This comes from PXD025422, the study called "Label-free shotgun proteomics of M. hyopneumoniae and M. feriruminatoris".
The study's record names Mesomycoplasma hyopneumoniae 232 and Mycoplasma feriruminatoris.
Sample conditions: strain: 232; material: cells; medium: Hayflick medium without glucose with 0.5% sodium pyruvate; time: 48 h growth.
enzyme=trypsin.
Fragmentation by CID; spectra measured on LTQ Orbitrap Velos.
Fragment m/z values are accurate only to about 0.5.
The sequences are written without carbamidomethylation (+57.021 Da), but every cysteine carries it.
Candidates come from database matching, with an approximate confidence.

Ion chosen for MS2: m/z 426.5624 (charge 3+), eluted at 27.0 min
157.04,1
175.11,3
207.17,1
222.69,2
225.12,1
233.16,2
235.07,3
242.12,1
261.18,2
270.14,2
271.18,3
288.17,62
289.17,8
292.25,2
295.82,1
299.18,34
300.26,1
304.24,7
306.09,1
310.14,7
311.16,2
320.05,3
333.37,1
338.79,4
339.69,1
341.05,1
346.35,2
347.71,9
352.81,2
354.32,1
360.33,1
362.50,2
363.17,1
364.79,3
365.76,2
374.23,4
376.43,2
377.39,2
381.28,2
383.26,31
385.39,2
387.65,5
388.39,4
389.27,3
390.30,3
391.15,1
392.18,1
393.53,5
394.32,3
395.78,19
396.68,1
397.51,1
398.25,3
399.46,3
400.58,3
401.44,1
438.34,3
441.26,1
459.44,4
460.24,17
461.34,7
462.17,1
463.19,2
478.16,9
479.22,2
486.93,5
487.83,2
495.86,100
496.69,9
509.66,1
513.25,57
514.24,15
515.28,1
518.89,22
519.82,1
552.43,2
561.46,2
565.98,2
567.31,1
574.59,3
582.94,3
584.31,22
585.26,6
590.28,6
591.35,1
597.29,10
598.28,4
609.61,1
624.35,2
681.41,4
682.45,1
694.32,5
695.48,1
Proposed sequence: RLQDAPHGDLR
Assignment confidence: confident
Calculated mass: 1276.6636 Da | Precursor mass error: +1.4 ppm | Explained intensity: 65% | Bonds covered: 8 of 10 | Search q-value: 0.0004 | Protein match: Glyceraldehyde-3-phosphate dehydrogenase (gap, Q602B4) | Termini: one end was not made by the enzyme | Order not fixed by the main ion series: R1-Q3
Fragment ions: 175.11: y1+, 271.18: y2-NH3+, 288.17: y2+, 299.18: y5++, 347.71: y6++, 383.26: y7++, 398.25: b3+, 438.34: b8++, 460.24: y4+, 461.34: y4+ iso1, 495.86: b9++, 513.25: b4+, 514.24: b4+ iso1, 584.31: b5+, 585.26: b5+ iso1, 597.29: y5+, 598.28: y5+ iso1, 681.41: b6+, 682.45: b6+ iso1, 694.32: y6+, 695.48: y6+ iso1